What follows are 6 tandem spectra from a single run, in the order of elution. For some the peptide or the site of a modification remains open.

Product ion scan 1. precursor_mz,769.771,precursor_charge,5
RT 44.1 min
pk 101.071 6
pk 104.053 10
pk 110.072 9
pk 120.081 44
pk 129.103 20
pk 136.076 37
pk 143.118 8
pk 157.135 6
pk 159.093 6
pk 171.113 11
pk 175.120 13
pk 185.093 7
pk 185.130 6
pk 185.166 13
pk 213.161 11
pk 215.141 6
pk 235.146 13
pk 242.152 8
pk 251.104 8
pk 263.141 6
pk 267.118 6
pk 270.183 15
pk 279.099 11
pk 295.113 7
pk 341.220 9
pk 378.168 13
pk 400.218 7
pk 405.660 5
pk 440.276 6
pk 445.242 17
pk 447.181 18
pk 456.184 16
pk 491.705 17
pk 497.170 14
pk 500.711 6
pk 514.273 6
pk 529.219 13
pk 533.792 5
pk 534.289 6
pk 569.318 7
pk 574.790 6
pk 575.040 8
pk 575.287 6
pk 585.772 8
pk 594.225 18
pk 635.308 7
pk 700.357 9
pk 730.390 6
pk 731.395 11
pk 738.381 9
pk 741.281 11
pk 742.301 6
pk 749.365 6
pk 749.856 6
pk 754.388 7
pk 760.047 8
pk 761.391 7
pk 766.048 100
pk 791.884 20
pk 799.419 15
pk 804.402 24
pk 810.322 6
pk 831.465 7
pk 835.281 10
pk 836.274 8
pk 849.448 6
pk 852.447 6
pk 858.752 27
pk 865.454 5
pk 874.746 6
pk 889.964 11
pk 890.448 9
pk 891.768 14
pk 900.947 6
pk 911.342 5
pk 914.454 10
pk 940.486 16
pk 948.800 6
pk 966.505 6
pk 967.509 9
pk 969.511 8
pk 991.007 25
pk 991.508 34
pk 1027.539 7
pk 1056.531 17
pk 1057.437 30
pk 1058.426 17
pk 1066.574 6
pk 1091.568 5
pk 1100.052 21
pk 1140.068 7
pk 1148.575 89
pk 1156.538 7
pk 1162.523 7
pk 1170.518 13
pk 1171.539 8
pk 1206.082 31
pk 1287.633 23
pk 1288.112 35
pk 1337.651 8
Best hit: M[Oxidation]FSDPFSTAGLVYDPSMTTGFRYEVLDVMEHKR picked at isotope +2
Posterior probability: 0.99
Cleavages seen: 20 of 32
Peak assignments: 175.120: y1, 440.276: y3, 569.318: y4, 700.357: y5, 799.419: y6, 400.218: y6²⁺, 914.454: y7, 1027.539: y8, 514.273: y8²⁺, 889.964: y14²⁺, 940.486: y15²⁺, 991.007: y16²⁺, 1056.531: y17²⁺, 1100.052: y18²⁺, 1148.575: y19²⁺, 766.048: y19³⁺, 1206.082: y20²⁺, 804.402: y20³⁺, 1287.633: y21²⁺, 858.752: y21³⁺, 891.768: y22³⁺, 295.113: b2, 497.170: b4, 594.225: b5, 1057.437: b10, 1170.518: b11, 852.447: y13-H2O²⁺, 1140.068: y19-NH3²⁺, 810.322: b7-H2O, 267.118: a2, 143.118: internal GL-CO, 171.113: internal GL, 185.093: internal PS, 185.166: internal LV-CO, 213.161: internal LV, 235.146: internal VY-CO, 242.152: internal AGL, 251.104: internal YD-CO, 263.141: internal VY, 270.183: internal GLV, 279.099: internal YD, 341.220: internal AGLV, 378.168: internal VYD, 104.053: immonium M, 110.072: immonium H, 120.081: immonium F, 136.076: immonium Y, 991.508: y16²⁺ isotope

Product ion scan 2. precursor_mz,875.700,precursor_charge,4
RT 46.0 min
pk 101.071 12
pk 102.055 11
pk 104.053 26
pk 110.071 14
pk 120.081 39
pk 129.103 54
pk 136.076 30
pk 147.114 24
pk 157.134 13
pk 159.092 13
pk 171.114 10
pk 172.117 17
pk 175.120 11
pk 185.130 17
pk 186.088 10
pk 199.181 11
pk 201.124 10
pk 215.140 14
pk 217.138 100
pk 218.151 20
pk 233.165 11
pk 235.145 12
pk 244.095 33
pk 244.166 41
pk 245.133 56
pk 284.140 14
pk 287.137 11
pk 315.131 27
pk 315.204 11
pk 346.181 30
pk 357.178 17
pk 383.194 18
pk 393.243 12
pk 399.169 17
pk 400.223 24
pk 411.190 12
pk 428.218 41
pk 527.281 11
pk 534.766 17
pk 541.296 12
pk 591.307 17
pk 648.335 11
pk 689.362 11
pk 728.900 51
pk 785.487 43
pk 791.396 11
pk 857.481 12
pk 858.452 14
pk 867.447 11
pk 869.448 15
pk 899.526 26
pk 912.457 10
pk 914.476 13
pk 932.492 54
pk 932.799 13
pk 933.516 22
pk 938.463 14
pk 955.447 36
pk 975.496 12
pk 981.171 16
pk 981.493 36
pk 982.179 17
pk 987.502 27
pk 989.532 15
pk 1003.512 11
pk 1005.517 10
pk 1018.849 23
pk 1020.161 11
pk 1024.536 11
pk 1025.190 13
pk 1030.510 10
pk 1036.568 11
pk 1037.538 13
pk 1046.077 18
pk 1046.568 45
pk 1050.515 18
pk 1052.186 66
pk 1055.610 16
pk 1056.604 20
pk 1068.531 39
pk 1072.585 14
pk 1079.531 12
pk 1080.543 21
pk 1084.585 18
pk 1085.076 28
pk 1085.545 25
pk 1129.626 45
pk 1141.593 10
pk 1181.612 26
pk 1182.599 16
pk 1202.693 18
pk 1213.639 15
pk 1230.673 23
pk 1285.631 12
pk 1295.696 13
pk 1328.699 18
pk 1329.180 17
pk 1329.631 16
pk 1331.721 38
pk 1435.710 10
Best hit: MITPWDVSDDLDYKKTMEQFGVNPISEIVK picked at isotope +1
Posterior probability: 0.75
Also possible: MITPWDVSDDLDYKKTMEQ[Deamidated]FGVNPISEIVK (0.15)
Peak assignments for the first candidate: 147.114: y1, 785.487: y7, 393.243: y7²⁺, 899.526: y8, 1055.610: y10, 1202.693: y11, 1435.710: y25²⁺, 1085.545: y28³⁺, 245.133: b2, 346.181: b3, 129.103: y1-H2O, 217.138: a2, 399.169: internal PWD, 101.071: immonium Q, 102.055: immonium E, 104.053: immonium M, 120.081: immonium F, 136.076: immonium Y, 159.092: immonium W

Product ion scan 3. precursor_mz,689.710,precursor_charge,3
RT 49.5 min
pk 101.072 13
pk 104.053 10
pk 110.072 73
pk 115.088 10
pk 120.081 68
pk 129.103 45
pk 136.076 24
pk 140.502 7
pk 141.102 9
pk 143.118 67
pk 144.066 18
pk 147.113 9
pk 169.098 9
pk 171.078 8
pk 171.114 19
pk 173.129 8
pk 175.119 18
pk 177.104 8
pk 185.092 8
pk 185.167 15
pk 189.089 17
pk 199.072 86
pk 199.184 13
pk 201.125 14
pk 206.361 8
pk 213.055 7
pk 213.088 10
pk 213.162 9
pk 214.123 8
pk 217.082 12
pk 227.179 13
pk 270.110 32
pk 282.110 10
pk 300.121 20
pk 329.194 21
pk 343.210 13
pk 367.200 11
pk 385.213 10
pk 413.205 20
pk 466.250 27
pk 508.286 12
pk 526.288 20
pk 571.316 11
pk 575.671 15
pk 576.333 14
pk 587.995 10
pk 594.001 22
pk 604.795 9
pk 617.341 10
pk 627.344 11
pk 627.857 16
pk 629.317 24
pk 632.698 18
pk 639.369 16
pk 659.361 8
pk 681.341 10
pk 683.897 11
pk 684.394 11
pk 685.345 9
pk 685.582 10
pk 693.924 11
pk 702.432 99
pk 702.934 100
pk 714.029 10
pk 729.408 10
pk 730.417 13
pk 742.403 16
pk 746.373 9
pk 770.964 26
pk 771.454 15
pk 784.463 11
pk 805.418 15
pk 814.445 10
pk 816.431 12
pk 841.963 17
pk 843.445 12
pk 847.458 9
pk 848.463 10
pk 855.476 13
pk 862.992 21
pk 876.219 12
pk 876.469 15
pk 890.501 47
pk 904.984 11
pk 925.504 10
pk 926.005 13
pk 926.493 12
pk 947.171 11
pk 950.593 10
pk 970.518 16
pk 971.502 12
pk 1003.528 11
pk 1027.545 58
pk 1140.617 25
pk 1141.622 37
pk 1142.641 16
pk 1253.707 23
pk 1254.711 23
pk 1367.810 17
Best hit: DTAPDSIILLGDLLYHGPR picked at isotope +1
Posterior probability: 0.99
Cleavages seen: 12 of 18
Peak assignments: 175.119: y1, 329.194: y3, 466.250: y4, 629.317: y5, 742.403: y6, 855.476: y7, 970.518: y8, 1027.545: y9, 1140.617: y10, 1253.707: y11, 627.344: y11²⁺, 683.897: y12²⁺, 925.504: y17²⁺, 617.341: y17³⁺, 217.082: b2, 926.493: b9, 199.072: b2-H2O, 270.110: b3-H2O, 189.089: a2, 282.110: internal PDS-H2O, 300.121: internal PDS, 413.205: internal PDSI, 526.288: internal PDSII, 639.369: internal PDSIIL, 110.072: immonium H, 136.076: immonium Y, 684.394: y12²⁺ isotope, 926.005: y17²⁺ isotope, 1141.622: y10 isotope, 1254.711: y11 isotope

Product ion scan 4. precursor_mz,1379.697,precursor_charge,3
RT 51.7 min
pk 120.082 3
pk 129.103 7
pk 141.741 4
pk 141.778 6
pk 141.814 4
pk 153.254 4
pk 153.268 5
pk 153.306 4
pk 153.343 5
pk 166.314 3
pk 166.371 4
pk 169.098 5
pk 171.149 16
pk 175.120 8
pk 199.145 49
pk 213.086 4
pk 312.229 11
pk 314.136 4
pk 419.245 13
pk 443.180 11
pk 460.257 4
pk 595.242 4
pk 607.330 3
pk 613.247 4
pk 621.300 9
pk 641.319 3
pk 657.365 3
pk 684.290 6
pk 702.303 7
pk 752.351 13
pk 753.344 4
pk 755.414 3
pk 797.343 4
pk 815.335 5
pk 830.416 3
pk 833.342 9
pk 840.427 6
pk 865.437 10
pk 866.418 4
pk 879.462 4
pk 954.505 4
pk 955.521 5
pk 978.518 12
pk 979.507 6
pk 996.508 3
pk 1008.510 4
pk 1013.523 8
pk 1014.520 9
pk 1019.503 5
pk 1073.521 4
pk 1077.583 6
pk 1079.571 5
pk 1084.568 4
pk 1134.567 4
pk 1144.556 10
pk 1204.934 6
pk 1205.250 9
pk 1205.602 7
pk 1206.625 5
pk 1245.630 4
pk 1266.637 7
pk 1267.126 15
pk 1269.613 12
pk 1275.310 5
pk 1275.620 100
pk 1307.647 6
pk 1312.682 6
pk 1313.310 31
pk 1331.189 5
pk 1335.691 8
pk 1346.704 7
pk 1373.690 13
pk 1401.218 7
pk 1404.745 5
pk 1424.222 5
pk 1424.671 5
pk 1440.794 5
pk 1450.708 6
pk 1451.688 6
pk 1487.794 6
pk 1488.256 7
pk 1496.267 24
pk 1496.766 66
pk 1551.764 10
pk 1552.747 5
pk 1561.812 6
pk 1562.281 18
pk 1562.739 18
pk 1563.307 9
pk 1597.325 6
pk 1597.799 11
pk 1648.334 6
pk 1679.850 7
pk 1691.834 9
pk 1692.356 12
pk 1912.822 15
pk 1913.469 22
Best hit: VVLPDTESTAMPSFKGP[Oxidation]LEVNVEKTDEEVLLMSDLMR picked at isotope +1
Posterior probability: 0.98
Cleavages seen: 23 of 36
Peak assignments: 175.120: y1, 419.245: y3, 621.300: y5, 752.351: y6, 865.437: y7, 978.518: y8, 1077.583: y9, 1206.625: y10, 1335.691: y11, 1450.708: y12, 1551.764: y13, 1679.850: y14, 840.427: y14²⁺, 1267.126: y22²⁺, 1331.189: y23²⁺, 1404.745: y24²⁺, 1496.766: y26²⁺, 1562.281: y27²⁺, 1597.799: y28²⁺, 1648.334: y29²⁺, 1691.834: y30²⁺, 1275.620: y34³⁺, 1313.310: y35³⁺, 199.145: b2, 312.229: b3, 1013.523: b10, 1144.556: b11, 1008.510: b19²⁺, 1401.218: b26²⁺, 1488.256: y26-NH3²⁺, 171.149: a2, 1373.690: precursor-NH3³⁺, 314.136: internal PDT, 443.180: internal PDTE, 460.257: internal PSFK, 120.082: immonium F, 1014.520: b10 isotope

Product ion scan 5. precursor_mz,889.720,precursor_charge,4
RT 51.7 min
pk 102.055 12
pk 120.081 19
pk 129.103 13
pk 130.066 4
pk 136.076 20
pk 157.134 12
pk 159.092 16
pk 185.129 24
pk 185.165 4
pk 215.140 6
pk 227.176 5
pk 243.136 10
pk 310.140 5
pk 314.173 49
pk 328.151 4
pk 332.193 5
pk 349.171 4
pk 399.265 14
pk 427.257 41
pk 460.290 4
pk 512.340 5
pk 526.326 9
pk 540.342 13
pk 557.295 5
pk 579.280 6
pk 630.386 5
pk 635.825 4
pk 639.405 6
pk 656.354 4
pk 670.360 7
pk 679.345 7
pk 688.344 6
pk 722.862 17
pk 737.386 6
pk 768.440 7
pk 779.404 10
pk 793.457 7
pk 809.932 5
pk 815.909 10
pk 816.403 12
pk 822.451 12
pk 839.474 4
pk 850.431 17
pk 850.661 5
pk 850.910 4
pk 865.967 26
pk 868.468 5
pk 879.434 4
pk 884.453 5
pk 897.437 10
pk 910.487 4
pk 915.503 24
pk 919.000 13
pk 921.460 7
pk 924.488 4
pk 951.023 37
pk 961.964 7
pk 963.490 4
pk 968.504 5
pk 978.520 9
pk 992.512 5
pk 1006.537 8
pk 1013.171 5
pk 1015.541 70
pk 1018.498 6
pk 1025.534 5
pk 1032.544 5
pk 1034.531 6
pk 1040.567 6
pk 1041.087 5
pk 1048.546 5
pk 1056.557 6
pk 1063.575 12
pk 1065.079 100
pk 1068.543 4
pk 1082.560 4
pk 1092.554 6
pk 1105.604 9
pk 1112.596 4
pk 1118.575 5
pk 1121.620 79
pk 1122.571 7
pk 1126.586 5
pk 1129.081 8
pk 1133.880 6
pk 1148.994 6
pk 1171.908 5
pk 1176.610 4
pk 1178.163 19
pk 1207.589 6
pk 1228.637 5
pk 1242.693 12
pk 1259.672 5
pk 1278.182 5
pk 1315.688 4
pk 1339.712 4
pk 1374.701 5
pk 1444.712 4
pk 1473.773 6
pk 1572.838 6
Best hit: ISATIVKHAMTADPVTVTPETAIDEIASLMVDSK picked at isotope +1
Posterior probability: 0.90
Cleavages seen: 10 of 33
Peak assignments: 349.171: y3, 579.280: y5, 779.404: y7, 850.431: y8, 1092.554: y10, 1207.589: y11, 1339.712: b13, 670.360: b13²⁺, 868.468: b17²⁺, 919.000: b18²⁺, 1082.560: b21²⁺, 129.103: y1-H2O, 1374.701: y13-NH3, 850.910: y16-H2O²⁺, 809.932: b16-H2O²⁺, 910.487: b18-NH3²⁺, 102.055: immonium E

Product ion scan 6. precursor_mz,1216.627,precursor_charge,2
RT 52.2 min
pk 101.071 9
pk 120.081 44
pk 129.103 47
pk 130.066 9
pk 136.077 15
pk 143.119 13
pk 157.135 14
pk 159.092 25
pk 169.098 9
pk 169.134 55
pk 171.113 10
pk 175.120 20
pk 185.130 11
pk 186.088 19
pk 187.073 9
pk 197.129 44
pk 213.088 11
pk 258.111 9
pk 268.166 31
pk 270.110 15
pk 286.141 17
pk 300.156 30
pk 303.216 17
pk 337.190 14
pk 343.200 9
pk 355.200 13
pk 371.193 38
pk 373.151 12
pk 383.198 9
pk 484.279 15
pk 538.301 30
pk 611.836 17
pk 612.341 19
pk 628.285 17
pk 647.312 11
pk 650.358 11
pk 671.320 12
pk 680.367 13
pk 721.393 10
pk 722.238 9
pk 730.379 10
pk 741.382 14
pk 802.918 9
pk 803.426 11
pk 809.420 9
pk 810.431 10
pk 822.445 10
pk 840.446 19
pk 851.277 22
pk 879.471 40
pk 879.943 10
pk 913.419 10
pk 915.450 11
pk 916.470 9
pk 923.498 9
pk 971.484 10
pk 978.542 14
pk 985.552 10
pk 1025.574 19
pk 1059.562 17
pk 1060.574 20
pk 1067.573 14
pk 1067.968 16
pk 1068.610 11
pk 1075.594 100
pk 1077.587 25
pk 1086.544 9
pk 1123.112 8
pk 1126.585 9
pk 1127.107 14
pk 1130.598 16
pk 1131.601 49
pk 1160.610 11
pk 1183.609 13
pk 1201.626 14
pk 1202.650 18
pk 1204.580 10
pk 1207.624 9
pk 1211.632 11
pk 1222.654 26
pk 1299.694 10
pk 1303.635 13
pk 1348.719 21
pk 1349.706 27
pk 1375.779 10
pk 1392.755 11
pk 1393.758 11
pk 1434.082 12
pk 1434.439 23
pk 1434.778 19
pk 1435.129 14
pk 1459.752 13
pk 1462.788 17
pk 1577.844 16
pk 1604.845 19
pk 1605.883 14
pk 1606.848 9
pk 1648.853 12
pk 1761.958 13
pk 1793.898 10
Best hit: GIQGWELADLFAAHLEGYAITR picked at isotope +1
Posterior probability: 0.55
Also possible: GIQ[Deamidated]GWELADLFAAHLEGYAITR (0.20)
Peak assignments for the first candidate: 175.120: y1, 680.367: y6, 809.420: y7, 1059.562: y9, 1130.598: y10, 1201.626: y11, 1348.719: y12, 171.113: b2, 671.320: b6, 1183.609: y11-H2O, 1604.845: b15-H2O, 802.918: b15-H2O²⁺, 143.119: a2, 1207.624: precursor-NH3²⁺, 101.071: immonium Q, 120.081: immonium F, 136.077: immonium Y, 159.092: immonium W, 803.426: b15-H2O²⁺ isotope, 1060.574: y9 isotope, 1131.601: y10 isotope

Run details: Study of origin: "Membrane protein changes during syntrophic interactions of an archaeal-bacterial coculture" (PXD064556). The study's record names Nitratidesulfovibrio vulgaris str. Hildenborough and Methanococcus maripaludis S2. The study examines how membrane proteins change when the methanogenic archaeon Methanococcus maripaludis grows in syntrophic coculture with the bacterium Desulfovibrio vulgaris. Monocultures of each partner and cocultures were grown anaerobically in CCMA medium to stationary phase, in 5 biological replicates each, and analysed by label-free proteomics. Enzymatic digestion was performed using trypsin. How were the spectra acquired? On Orbitrap Exploris 480, using HCD.